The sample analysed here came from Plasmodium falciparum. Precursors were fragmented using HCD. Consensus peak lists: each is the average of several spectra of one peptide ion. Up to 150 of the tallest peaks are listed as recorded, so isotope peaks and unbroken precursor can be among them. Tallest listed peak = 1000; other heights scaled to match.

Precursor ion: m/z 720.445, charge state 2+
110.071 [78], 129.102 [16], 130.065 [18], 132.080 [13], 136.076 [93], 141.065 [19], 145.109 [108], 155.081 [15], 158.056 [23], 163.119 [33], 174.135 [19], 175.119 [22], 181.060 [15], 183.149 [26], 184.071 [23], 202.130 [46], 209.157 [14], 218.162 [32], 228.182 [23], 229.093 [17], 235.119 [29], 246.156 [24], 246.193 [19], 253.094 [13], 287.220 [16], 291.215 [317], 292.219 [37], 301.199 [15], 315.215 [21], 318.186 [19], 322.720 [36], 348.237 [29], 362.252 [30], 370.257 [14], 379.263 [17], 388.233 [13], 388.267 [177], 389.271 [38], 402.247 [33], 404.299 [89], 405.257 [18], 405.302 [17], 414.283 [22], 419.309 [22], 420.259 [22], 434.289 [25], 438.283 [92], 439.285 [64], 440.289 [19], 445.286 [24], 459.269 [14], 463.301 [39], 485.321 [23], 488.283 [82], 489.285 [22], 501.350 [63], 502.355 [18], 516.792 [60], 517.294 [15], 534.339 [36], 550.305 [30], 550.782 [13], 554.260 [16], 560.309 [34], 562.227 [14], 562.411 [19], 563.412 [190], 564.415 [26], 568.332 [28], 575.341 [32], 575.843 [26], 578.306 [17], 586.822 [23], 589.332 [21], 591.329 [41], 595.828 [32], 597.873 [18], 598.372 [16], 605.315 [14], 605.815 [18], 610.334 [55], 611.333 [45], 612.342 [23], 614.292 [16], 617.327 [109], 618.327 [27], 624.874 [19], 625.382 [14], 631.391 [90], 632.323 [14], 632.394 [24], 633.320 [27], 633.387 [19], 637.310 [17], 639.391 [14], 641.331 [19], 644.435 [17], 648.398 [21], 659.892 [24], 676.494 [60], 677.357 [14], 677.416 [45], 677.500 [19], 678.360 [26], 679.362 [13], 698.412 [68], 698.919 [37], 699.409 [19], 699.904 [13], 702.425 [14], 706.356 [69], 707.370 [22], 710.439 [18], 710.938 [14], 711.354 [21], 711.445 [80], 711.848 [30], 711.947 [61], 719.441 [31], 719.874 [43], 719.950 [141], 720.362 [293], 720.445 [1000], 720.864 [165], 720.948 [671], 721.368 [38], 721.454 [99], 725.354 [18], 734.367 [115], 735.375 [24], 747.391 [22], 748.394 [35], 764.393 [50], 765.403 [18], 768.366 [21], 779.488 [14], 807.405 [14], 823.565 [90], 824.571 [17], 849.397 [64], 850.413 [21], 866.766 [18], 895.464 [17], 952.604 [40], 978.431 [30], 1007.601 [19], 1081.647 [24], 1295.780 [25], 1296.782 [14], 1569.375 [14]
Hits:
1. (+144.10)-TLEEFLK(+144.10)K(+144.10) (99%)
Mods: an iTRAQ 4-plex tag on the N-terminus, an iTRAQ 4-plex tag on K7 and an iTRAQ 4-plex tag on K8
Theoretical neutral mass: 1438.8761 Da
Order not fixed by the main ion series: none
Ions assigned: intact tag 145.109 | a1 218.162 | b1 246.156 | y1 291.215 | y1 M+1 292.219 | b3 488.283 | b3 M+1 489.285 | y2 563.412 | y2 M+1 564.415 | b7(2+) 575.341 | b7(2+) M+1 575.843 | a4 589.332 | y7(2+) 597.873 | y7(2+) M+1 598.372 | b4 617.327 | b4 M+1 618.327 | y3 676.494 | y3 M+1 677.500 | prec-H2O(2+) 711.445 | prec-H2O(2+) M+1 711.947 | prec(2+) 720.445 | prec(2+) M+1 720.948 | prec(2+) M+2 721.454 | b5 764.393 | b5 M+1 765.403 | y4 823.565 | y4 M+1 824.571 | y5 952.604 | y6 1081.647